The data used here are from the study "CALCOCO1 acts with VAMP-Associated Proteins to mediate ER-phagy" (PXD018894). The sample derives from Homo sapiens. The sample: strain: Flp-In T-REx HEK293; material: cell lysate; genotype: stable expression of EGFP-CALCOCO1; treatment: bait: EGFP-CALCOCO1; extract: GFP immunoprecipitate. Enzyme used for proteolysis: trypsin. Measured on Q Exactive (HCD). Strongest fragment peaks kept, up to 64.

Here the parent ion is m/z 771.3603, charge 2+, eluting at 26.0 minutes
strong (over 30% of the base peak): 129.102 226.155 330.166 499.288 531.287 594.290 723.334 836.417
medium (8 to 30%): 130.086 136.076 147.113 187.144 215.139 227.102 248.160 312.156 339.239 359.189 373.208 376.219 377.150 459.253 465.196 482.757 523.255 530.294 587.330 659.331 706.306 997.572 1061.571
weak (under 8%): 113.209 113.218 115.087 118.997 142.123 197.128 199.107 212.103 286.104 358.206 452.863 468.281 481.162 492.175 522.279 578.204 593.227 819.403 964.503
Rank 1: ITDC[+47.9847]PKLEAM[+15.9949]QTK (very likely, 90%)
PTMs: trioxidation on C4 and oxidation on M10
Explained intensity: 87%
Source protein: Probable ATP-dependent RNA helicase DDX41 (DDX41, Q9UJV9)
Neutral mass: 1540.706 Da
Order not shown by the fragments: I1-T2
Annotated peaks: 147.113 y1, 248.160 y2, 376.219 y3, 523.255 y4, 594.290 y5, 723.334 y6, 836.417 y7, 964.503 y8, 482.757 y8^2, 1061.571 y9, 531.287 y9^2, 215.139 b2, 330.166 b3, 481.162 b4, 706.306 b6, 129.102 y1-H2O, 130.086 y1-NH3, 358.206 y3-H2O, 359.189 y3-NH3, 459.253 y4-CH4SO, 530.294 y5-CH4SO, 659.331 y6-CH4SO, 997.572 y9-CH4SO, 499.288 y9-CH4SO^2, 522.279 y9-H2O^2, 197.128 b2-H2O, 312.156 b3-H2O, 187.144 a2, 226.155 PK internal, 339.239 PKL internal, 377.150 C[+47.9847]PK internal, 468.281 PKLE internal, 492.175 DC[+47.9847]PK internal